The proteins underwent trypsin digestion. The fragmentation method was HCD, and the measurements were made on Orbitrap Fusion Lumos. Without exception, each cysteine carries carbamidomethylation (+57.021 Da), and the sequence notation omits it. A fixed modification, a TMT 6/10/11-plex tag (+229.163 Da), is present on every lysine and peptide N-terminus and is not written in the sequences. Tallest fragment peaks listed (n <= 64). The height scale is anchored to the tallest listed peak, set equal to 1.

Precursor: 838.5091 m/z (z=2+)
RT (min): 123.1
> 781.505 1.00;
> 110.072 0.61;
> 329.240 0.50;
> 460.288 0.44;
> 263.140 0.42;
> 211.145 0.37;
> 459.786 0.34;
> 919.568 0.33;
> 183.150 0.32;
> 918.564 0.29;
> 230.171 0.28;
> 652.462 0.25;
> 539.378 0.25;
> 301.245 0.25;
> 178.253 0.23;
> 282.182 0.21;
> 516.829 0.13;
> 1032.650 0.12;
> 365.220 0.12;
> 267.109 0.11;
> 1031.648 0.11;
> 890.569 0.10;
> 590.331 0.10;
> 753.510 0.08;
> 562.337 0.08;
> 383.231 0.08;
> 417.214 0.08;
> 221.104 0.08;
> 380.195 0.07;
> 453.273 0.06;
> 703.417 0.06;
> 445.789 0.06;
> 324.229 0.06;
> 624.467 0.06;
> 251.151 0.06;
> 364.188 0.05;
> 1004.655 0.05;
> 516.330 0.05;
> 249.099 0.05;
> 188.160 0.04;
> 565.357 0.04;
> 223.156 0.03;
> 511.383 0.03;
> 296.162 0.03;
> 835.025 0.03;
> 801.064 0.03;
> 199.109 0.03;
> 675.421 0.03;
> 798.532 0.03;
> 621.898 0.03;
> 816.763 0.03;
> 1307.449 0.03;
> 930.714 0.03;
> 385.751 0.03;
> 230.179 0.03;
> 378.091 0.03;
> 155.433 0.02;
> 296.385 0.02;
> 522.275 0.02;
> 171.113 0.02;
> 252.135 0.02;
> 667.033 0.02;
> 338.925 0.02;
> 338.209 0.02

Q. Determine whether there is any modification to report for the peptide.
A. Negative.

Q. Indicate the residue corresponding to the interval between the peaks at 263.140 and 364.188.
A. The gap is 101.048, which matches threonine (T), residue mass 101.048.

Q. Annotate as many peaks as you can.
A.
m/z 263.140: y2 +PF
m/z 364.188: y3 +T
m/z 329.240: b1 +V
m/z 539.378: b3 +PL
m/z 652.462: b4 +I
m/z 781.505: b5 +E
m/z 918.564: b6 +H
m/z 459.786: b6++
m/z 1031.648: b7 +L
m/z 516.330: b7++
m/z 417.214: y4-H2O
m/z 301.245: a1
m/z 511.383: a3
m/z 624.467: a4
m/z 753.510: a5
m/z 890.569: a6
m/z 171.113: int TP-CO
m/z 183.150: int PL-CO
m/z 199.109: int TP
m/z 211.145: int PL
m/z 223.156: int HL-CO
m/z 249.099: int EH-H2O
m/z 251.151: int HL
m/z 267.109: int EH
m/z 282.182: int PLA
m/z 324.229: int PLI
m/z 380.195: int IEH
m/z 383.231: int PLAT
m/z 453.273: int PLIE
m/z 590.331: int PLIEH
m/z 703.417: int PLIEHL
m/z 110.072: imm. H
m/z 230.171: cleaved tag
m/z 919.568: b6 isotope
m/z 1032.650: b7 isotope

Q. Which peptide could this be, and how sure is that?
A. VPLIEHLPLATPF
Match confidence: 99%

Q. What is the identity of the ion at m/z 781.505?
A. The m/z 781.505 peak is b5, meaning the first 5 residues (VPLIE), charge 1+.